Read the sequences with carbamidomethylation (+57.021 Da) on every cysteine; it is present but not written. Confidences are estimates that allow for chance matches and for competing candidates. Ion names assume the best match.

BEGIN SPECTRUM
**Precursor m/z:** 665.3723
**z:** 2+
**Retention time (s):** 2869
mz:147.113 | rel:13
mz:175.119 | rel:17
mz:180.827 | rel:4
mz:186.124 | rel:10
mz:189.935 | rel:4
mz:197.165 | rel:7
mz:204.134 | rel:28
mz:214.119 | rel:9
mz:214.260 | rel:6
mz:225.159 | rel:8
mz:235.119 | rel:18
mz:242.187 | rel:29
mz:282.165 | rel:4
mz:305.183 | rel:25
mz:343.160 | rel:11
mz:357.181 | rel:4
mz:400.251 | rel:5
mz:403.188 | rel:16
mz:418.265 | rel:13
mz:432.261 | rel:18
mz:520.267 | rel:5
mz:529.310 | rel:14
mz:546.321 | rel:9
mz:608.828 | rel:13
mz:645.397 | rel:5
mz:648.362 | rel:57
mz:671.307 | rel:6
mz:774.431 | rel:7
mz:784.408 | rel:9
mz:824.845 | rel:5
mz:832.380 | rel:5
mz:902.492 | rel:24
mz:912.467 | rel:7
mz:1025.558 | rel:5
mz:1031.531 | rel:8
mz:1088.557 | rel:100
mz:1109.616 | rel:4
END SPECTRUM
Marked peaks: 147.113 y1 +K, 204.134 y2 +G, 305.183 y3 +T, 418.265 y4 +L, 546.321 y5 +Q, 357.181 b3 +QEV, 784.408 b7, 912.467 b8 +Q, 1025.558 b9 +L, 186.124 y2-H2O, 400.251 y4-H2O
Proposed sequence: QEVAVKEQLTGK
Match confidence: 98%
Chemical formula: C57H100N16O20
Error: +0.1 ppm
Bonds covered: 6 of 11
Source protein: Kinesin family member 13B (Kif13b, A0ABK0LK29)
Position in protein: 1434-1445
Neutral mass: 1328.730 Da
Order not fixed by the main ion series: Q1-V3, A4-E7

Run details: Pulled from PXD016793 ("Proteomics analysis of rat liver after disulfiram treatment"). The sample originates from Rattus norvegicus. Experimental condition: strain: Sprague-Dawley; material: liver; treatment: disulfiram; dose: 100 mg/kg body weight; medium: standard diet; time: 12 weeks. The proteins had been digested by trypsin. Spectra from Q Exactive, fragmentation method HCD.